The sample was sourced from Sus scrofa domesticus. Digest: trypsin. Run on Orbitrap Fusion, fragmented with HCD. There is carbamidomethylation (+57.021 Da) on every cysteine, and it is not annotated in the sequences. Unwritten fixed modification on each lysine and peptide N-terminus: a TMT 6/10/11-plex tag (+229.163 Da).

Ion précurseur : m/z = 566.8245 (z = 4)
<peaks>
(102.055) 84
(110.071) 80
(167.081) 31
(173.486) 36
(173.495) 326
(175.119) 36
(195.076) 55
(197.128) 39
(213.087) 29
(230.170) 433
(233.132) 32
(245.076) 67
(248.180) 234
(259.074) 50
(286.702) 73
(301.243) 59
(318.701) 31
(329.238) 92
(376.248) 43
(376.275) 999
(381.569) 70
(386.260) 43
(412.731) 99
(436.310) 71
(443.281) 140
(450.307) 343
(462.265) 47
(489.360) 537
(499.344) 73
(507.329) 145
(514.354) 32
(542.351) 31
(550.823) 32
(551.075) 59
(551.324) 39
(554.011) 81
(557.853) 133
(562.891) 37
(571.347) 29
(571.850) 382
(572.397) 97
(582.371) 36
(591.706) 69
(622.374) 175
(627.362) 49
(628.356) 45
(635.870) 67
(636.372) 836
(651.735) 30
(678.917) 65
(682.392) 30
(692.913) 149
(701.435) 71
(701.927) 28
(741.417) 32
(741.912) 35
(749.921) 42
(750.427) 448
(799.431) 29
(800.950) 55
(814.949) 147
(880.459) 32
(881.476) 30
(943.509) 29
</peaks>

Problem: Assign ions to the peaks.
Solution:
376.275 y(1)
489.360 y(2)
318.701 y(3)++
880.459 y(5)
329.238 b(1)
443.281 b(2)
542.351 b(3)
450.307 b(4)++
507.329 b(5)++
571.850 b(6)++
636.372 b(7)++
692.913 b(8)++
750.427 b(9)++
814.949 b(10)++
572.397 y(3)-CH4SO
286.702 y(3)-CH4SO++
701.435 y(4)-CH4SO
627.362 b(7)-H2O++
741.417 b(9)-H2O++
741.912 b(9)-NH3++
301.243 a(1)
514.354 a(3)
550.823 prec-CH4SO++++
245.076 internal DE
102.055 imm(E)
230.170 cleaved tag
551.075 prec-CH4SO++++ isotope
551.324 prec-CH4SO++++ 2nd isotope

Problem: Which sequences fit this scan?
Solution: VNVKNEEIDEM[Oxidation]IK
How sure: 99%

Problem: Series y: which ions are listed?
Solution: y1, y2, y3 and y5.

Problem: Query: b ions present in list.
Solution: b1, b2, b3, b4, b5, b6, b7, b8, b9 and b10.